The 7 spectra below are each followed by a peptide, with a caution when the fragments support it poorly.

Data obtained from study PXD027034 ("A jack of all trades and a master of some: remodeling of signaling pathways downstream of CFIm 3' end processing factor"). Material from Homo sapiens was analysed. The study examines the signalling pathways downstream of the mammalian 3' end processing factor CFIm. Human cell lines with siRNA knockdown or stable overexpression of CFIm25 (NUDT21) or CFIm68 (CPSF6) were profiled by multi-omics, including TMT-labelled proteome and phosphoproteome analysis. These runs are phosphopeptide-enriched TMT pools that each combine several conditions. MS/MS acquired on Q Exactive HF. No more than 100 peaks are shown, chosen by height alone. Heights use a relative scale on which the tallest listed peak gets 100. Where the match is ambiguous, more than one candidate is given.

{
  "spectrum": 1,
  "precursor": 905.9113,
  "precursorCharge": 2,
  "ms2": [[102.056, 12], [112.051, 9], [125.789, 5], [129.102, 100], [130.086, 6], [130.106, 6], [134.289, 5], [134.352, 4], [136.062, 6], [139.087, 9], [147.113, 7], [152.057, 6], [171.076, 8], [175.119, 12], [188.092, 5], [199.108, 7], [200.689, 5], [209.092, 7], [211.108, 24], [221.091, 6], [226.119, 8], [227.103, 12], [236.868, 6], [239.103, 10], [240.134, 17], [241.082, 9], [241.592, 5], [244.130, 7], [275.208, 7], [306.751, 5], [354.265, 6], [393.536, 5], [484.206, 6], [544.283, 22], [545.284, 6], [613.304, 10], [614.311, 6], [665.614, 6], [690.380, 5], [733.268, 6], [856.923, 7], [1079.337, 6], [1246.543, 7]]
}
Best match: unknown
Measured neutral mass: 1809.808 Da

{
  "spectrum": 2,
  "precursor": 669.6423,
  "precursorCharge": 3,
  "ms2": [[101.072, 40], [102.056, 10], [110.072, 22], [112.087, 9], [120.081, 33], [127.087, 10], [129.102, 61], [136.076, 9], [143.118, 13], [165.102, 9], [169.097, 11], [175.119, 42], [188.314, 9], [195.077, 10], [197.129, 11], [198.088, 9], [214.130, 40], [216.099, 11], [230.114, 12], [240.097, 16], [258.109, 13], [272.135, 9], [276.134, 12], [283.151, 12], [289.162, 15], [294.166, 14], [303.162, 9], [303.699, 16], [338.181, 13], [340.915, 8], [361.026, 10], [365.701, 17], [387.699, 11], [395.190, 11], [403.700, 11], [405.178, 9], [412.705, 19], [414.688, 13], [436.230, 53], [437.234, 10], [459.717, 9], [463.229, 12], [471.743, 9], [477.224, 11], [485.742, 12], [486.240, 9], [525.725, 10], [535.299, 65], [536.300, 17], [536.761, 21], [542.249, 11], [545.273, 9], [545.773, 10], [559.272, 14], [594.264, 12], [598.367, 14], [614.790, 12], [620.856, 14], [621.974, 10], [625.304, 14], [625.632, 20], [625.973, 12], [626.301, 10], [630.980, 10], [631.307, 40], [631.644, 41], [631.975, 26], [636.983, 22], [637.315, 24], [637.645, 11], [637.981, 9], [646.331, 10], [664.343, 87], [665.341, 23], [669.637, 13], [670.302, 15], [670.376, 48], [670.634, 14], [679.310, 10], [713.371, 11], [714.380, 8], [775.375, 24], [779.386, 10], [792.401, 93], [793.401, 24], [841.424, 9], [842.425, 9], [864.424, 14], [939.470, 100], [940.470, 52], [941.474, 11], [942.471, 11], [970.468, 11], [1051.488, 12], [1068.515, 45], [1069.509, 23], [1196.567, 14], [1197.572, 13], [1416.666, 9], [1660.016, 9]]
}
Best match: RGS[Phospho]KSSQQEFQEVFNR [65%] or RGSKS[Phospho]SQQEFQEVFNR [20%] or RGSKSS[Phospho]QQEFQEVFNR [10%]
Taxon: Homo sapiens; Measured neutral mass: 2005.905 Da
Ions assigned (first sequence): 101.07 -> immonium Q | 102.06 -> immonium E | 112.09 -> immonium R-17 | 120.08 -> immonium F | 175.12 -> y1 | 198.09 -> internal SQ-18 | 214.13 -> b2 | 216.10 -> internal SQ | 230.11 -> internal QE-28 | 240.10 -> internal QE-18 | 258.11 -> internal QE | 272.14 -> y2-17 | 276.13 -> internal FQ | 283.15 -> b3-98 | 289.16 -> y2 | 303.16 -> internal KSS | 387.70 -> y6-18^2+ | 405.18 -> internal QEF | 436.23 -> y3 | 437.23 -> y3 isotope | 485.74 -> b9-98^2+ | 486.24 -> b9-98^2+ isotope | 525.73 -> b9-18^2+ | 535.30 -> y4 | 536.30 -> y4 isotope | 559.27 -> b10-98^2+ | 636.98 -> precursor-98^3+ | 637.32 -> precursor-98^3+ isotope | 637.65 -> precursor-98^3+ 2nd isotope | 637.98 -> precursor-98^3+ 3rd isotope | 646.33 -> y5-18 | 664.34 -> y5 | 665.34 -> y5 isotope | 669.64 -> precursor^3+ | 713.37 -> b7-98 | 714.38 -> b7-98 isotope | 775.38 -> y6-17 | 792.40 -> y6 | 793.40 -> y6 isotope | 841.42 -> b8-98 | 842.43 -> b8-98 isotope | 939.47 -> y7 | 940.47 -> y7 isotope | 941.47 -> y7 2nd isotope | 942.47 -> y7 3rd isotope | 970.47 -> b9-98 | 1051.49 -> y8-17 | 1068.52 -> y8 | 1069.51 -> y8 isotope | 1196.57 -> y9 | 1197.57 -> y9 isotope

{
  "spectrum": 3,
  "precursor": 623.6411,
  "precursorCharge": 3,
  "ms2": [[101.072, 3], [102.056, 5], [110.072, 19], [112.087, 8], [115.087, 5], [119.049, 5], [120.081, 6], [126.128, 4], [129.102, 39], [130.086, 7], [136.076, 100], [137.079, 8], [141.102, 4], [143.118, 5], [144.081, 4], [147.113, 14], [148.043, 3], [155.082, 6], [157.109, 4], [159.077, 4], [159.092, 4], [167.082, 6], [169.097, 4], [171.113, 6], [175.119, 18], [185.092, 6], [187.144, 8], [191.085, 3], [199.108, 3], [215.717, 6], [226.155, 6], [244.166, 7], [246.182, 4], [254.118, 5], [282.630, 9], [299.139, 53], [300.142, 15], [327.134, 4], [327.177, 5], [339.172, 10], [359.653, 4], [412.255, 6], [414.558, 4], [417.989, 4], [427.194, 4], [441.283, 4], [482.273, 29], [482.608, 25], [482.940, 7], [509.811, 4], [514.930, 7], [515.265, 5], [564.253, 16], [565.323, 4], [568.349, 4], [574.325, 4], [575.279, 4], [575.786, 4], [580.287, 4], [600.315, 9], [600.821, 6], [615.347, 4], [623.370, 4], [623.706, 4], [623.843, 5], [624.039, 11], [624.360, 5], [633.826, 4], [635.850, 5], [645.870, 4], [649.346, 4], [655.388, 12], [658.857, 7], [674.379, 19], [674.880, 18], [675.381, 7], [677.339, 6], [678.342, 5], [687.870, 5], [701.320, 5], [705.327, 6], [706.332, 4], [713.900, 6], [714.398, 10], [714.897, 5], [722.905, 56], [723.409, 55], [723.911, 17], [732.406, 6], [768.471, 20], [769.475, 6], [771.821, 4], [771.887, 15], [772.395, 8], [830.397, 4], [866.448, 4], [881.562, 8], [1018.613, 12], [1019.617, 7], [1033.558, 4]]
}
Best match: YYPGGSQHLISRPS[Phospho]VK [85%] or YYPGGSQHLIS[Phospho]RPSVK [15%]
Calculated mass: 1867.8982 Da; Share of listed intensity explained: 60%; Cleavages seen: 4 of 15; Taxon: Homo sapiens; Measured neutral mass: 1867.901 Da
Ions assigned (first sequence): 101.07 -> immonium Q | 110.07 -> immonium H | 112.09 -> immonium R-17 | 129.10 -> y1-18 | 130.09 -> y1-17 | 136.08 -> immonium Y | 137.08 -> immonium Y isotope | 147.11 -> y1 | 155.08 -> internal PG | 246.18 -> y2 | 299.14 -> a2 | 300.14 -> a2 isotope | 327.13 -> b2 | 412.26 -> y4-98 | 427.19 -> internal PGGSQ | 441.28 -> y8-98^2+ | 509.81 -> y9-98^2+ | 514.93 -> y14^3+ | 515.27 -> y14^3+ isotope | 564.25 -> internal PGGSQH | 645.87 -> y12-98^2+ | 655.39 -> y6-98 | 674.38 -> y13-98^2+ | 674.88 -> y13-98^2+ isotope | 675.38 -> y13-98^2+ 2nd isotope | 722.91 -> y14-98^2+ | 723.41 -> y14-98^2+ isotope | 723.91 -> y14-98^2+ 2nd isotope | 768.47 -> y7-98 | 769.48 -> y7-98 isotope | 771.89 -> y14^2+ | 772.40 -> y14^2+ isotope | 866.45 -> y7 | 881.56 -> y8-98 | 1018.61 -> y9-98 | 1019.62 -> y9-98 isotope

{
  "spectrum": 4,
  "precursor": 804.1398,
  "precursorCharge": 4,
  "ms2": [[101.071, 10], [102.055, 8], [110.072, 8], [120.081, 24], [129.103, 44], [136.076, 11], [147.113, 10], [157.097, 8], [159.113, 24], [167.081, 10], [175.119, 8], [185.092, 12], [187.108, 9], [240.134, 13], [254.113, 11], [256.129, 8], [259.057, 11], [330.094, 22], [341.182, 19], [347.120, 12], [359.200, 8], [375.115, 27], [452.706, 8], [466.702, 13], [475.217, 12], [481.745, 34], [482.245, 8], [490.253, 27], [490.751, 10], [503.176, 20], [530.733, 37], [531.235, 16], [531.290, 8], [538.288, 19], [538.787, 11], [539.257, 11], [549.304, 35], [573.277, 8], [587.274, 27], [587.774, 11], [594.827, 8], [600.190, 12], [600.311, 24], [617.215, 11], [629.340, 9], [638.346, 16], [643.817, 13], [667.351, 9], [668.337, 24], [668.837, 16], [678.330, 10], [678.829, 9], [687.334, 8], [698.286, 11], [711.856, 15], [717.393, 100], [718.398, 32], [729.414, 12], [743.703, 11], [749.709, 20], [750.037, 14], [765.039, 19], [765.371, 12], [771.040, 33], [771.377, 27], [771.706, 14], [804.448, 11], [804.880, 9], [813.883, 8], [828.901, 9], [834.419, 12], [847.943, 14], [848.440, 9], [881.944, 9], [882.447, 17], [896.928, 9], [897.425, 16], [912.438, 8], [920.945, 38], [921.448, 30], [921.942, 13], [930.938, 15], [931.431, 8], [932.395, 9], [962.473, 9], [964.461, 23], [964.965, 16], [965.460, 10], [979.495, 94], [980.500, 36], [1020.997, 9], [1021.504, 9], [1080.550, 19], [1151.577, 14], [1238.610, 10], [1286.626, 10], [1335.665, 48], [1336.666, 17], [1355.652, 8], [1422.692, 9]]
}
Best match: SVSTRS[Phospho]PHQLLSPSSFSPSATPSQKYNSR [75%] or SVS[Phospho]TRSPHQLLSPSSFSPSATPSQKYNSR [15%] or SVST[Phospho]RSPHQLLSPSSFSPSATPSQKYNSR [5%]
Taxon: Homo sapiens; Measured neutral mass: 3212.530 Da
Ions assigned (first sequence): 101.07 -> immonium Q | 110.07 -> immonium H | 120.08 -> immonium F | 136.08 -> immonium Y | 157.10 -> internal SP-28 | 159.11 -> a2 | 167.08 -> internal SP-18 | 175.12 -> y1 | 185.09 -> internal SP | 187.11 -> b2 | 256.13 -> b3-18 | 466.70 -> b8^2+ | 481.75 -> b9-98^2+ | 482.25 -> b9-98^2+ isotope | 490.25 -> y8^2+ | 490.75 -> y8^2+ isotope | 530.73 -> b9^2+ | 531.24 -> b9^2+ isotope | 531.29 -> b5 | 538.29 -> b10-98^2+ | 538.79 -> b10-98^2+ isotope | 539.26 -> y4 | 587.27 -> b10^2+ | 587.77 -> b10^2+ isotope | 594.83 -> b11-98^2+ | 600.31 -> b6-98 | 638.35 -> b12-98^2+ | 643.82 -> b11^2+ | 667.35 -> y5 | 668.34 -> y12^2+ | 668.84 -> y12^2+ isotope | 678.33 -> b12-18^2+ | 678.83 -> b12-18^2+ isotope | 687.33 -> b12^2+ | 698.29 -> b6 | 711.86 -> y13^2+ | 813.88 -> b15-18^2+ | 828.90 -> y15^2+ | 834.42 -> b8-98 | 882.45 -> y7 | 920.95 -> y17^2+ | 921.45 -> y17^2+ isotope | 921.94 -> y17^2+ 2nd isotope | 930.94 -> b17-18^2+ | 931.43 -> b17-18^2+ isotope | 932.40 -> b8 | 962.47 -> b9-98 | 964.46 -> y18^2+ | 964.97 -> y18^2+ isotope | 965.46 -> y18^2+ 2nd isotope | 979.50 -> y8 | 980.50 -> y8 isotope | 1021.00 -> y19^2+ | 1021.50 -> y19^2+ isotope | 1080.55 -> y9 | 1151.58 -> y10 | 1238.61 -> y11 | 1286.63 -> b11 | 1335.67 -> y12 | 1336.67 -> y12 isotope | 1355.65 -> b12-18 | 1422.69 -> y13

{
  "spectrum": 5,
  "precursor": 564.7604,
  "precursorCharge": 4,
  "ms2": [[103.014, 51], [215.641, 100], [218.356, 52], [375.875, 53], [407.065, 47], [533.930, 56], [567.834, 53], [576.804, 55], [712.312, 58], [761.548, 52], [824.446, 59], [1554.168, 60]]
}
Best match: no peptide assigned
Measured neutral mass: 2255.012 Da

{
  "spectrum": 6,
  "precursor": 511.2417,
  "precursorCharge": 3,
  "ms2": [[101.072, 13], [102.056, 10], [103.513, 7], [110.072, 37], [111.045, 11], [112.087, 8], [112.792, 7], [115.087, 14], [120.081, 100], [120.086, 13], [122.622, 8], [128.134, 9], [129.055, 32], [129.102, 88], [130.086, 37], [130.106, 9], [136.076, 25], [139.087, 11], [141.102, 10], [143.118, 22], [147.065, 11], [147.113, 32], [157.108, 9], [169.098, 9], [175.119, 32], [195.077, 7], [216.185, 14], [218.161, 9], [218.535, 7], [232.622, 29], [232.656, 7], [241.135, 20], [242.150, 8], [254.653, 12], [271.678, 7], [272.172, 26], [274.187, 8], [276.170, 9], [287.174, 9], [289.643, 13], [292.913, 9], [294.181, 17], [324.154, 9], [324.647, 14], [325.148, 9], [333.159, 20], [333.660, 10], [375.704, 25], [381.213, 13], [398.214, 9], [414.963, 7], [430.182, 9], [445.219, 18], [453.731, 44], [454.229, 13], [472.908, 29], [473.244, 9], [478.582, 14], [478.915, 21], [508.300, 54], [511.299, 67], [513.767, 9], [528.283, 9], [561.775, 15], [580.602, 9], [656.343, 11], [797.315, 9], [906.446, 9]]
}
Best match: QRSHS[Phospho]SIQFSFK [50%] or QRS[Phospho]HSSIQFSFK [35%] or QRSHSS[Phospho]IQFSFK [10%]
Taxon: Homo sapiens; Measured neutral mass: 1530.703 Da
Ions assigned (first sequence): 101.07 -> a1 | 110.07 -> immonium H | 112.09 -> immonium R-17 | 120.08 -> immonium F | 129.10 -> y1-18 | 130.09 -> y1-17 | 130.11 -> y1-18 isotope | 147.11 -> y1 | 276.17 -> y2-18 | 289.64 -> b5-98^2+ | 294.18 -> y2 | 333.16 -> b6-98^2+ | 333.66 -> b6-98^2+ isotope | 381.21 -> y3 | 430.18 -> b7-17^2+ | 453.73 -> b8-98^2+ | 454.23 -> b8-98^2+ isotope | 478.58 -> precursor-98^3+ | 478.92 -> precursor-98^3+ isotope | 528.28 -> y4 | 656.34 -> y5 | 906.45 -> b8-98

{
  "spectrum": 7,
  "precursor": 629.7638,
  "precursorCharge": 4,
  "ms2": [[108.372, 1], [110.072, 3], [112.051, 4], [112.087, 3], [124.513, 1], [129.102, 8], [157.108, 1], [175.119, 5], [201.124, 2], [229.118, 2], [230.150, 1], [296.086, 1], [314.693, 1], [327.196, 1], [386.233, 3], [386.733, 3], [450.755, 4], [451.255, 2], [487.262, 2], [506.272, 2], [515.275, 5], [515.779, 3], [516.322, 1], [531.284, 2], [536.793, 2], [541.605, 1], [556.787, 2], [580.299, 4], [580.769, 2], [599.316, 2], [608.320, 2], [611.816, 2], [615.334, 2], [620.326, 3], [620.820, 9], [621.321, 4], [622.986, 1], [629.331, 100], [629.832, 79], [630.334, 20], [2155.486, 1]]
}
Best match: none found
Measured neutral mass: 2515.026 Da